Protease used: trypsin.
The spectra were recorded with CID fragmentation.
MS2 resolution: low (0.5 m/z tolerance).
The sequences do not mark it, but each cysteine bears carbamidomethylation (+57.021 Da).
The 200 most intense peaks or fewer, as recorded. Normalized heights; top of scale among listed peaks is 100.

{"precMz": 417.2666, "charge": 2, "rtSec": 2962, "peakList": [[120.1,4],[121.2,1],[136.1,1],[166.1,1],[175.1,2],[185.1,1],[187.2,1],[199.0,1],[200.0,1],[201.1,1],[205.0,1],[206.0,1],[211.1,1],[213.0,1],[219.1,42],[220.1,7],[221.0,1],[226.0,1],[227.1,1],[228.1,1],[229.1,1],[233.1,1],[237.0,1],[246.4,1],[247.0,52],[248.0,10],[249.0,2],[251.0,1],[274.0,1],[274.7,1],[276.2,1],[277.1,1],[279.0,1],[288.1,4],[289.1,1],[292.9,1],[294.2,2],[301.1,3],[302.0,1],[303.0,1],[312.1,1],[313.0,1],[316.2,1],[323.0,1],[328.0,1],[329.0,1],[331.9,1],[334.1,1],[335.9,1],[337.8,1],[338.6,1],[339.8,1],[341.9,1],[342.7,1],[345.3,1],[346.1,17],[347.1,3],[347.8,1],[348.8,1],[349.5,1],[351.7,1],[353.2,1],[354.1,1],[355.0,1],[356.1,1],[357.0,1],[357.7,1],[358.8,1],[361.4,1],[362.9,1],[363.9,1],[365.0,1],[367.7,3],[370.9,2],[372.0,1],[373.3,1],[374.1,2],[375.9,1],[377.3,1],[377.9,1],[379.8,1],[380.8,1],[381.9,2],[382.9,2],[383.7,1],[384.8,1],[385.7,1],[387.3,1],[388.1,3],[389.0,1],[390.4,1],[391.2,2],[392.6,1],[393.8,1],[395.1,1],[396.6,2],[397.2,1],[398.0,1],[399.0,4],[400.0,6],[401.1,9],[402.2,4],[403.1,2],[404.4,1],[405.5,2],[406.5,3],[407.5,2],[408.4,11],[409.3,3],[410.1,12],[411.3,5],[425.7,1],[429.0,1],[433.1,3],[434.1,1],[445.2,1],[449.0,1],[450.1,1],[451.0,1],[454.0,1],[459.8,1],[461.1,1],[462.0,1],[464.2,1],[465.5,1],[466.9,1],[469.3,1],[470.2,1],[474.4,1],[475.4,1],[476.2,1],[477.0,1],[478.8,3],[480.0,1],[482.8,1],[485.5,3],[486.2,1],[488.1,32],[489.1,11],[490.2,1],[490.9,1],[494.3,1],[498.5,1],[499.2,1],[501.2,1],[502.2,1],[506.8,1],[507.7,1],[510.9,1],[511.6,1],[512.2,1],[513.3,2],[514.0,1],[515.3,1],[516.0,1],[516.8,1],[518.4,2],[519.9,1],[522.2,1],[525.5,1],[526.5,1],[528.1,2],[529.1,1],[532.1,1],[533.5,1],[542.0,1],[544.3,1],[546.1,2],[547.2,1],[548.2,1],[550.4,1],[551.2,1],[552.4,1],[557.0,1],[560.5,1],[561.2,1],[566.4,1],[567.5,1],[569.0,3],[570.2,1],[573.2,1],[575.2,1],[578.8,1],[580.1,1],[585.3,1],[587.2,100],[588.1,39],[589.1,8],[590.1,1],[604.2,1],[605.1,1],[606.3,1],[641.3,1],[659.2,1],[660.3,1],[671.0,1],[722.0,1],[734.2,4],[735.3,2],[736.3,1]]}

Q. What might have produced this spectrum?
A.
  VFVSILR, very strong, 99%

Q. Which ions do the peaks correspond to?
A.
mz,ion
120.1,immonium F
219.1,a2
247.0,b2
288.1,y2
346.1,b3
367.7,y6^2
401.1,y3
408.4,precursor-H2O^2
433.1,b4
434.1,b4 13C
488.1,y4
489.1,y4 13C
587.2,y5
588.1,y5 13C
734.2,y6
735.3,y6 13C

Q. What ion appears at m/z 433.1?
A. The peak at m/z 433.1 is assigned to b4, which represents the first 4 residues (VFVS), charge 1+.

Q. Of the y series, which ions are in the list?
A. y2, y3, y4, y5 and y6.